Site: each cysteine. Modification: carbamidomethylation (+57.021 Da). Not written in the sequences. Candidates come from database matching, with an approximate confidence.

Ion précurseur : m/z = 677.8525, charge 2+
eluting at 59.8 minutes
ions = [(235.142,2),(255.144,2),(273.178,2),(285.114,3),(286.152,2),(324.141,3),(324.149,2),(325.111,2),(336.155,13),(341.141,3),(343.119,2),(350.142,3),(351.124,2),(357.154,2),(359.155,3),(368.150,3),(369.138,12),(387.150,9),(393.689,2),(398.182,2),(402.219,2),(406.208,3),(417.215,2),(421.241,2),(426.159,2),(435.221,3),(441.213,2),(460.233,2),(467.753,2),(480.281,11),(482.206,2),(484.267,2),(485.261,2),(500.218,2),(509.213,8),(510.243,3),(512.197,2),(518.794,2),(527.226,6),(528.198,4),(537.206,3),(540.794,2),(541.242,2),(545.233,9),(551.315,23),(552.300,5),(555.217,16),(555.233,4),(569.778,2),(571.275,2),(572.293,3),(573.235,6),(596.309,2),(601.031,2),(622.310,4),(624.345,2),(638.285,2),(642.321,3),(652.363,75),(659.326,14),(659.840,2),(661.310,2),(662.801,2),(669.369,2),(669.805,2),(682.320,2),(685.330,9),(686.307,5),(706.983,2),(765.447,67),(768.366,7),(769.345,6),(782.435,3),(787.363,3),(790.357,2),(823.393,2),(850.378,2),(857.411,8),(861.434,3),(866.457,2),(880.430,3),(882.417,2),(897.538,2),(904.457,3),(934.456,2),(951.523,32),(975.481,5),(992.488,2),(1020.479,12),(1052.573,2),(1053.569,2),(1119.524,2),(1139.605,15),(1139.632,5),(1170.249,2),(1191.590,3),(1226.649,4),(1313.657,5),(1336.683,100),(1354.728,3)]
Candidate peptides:
- QSSTWLTAYVAK (99%)
Modified residues: none
Explained intensity: 47%
Bond coverage: 8 of 11
Precursor neutral mass: 1353.690 Da
Order not shown by the fragments: Y9-K12
Assigned peaks: {"y4": 480.281, "y5": 551.315, "y6": 652.363, "y7": 765.447, "y8": 951.523, "y9": 1052.573, "y10": 1139.605, "y11": 1226.649, "y8-17^2": 467.753, "b3-18": 285.114, "b4-17": 387.150, "b5-17": 573.235, "b6-18": 685.330, "b6-17": 686.307, "b7-17": 787.363, "b8-18": 857.411, "b9-18": 1020.479, "TAY internal": 336.155, "TAYV internal": 435.221, "y9+i": 1053.569}

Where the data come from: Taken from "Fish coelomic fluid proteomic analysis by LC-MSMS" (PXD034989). Protease for the digest: trypsin. Measured on timsTOF Pro.